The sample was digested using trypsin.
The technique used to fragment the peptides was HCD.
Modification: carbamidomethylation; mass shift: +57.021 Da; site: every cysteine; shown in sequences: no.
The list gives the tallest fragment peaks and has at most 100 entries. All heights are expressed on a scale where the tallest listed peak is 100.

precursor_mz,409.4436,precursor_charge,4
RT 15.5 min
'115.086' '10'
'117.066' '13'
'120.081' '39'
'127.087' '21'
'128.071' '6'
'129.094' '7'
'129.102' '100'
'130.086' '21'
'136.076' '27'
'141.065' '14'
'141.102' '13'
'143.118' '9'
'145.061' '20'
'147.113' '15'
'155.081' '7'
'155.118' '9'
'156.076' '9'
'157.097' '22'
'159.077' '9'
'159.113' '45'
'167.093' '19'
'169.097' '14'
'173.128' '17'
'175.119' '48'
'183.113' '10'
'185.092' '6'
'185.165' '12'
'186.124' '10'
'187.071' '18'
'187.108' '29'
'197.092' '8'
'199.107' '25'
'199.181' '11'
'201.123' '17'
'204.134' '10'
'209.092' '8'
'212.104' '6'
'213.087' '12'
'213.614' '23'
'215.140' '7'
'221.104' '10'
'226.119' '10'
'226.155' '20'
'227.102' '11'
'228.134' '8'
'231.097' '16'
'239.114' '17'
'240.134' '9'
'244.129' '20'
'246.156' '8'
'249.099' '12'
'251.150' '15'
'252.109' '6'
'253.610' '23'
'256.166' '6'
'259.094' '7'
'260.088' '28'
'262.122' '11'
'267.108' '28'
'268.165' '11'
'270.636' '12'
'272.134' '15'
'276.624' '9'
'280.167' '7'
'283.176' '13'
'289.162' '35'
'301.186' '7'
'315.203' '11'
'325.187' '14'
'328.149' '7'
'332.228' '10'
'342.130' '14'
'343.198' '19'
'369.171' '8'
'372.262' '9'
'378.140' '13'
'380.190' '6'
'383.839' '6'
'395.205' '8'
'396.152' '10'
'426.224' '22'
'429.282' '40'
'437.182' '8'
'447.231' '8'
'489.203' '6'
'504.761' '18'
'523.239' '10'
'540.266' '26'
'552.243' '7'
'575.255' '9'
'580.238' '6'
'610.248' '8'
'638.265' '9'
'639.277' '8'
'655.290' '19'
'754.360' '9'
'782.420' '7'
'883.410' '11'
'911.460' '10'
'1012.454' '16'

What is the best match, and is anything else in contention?
#1 LSGDIHEEVDNHNR, probability 99%

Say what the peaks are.
175.119 (y1); 289.162 (y2); 426.224 (y3); 213.614 (y3++); 540.266 (y4); 270.636 (y4++); 655.290 (y5); 328.149 (y5++); 754.360 (y6); 883.410 (y7); 1012.454 (y8); 575.255 (y9++); 383.839 (y9+++); 201.123 (b2); 272.134 (y2-NH3); 523.239 (y4-NH3); 262.122 (y4-NH3++); 638.265 (y5-NH3); 369.171 (y6-NH3++); 183.113 (b2-H2O); 240.134 (b3-H2O); 173.128 (a2); 260.088 (int SGD); 378.140 (int HEE-H2O); 396.152 (int HEE)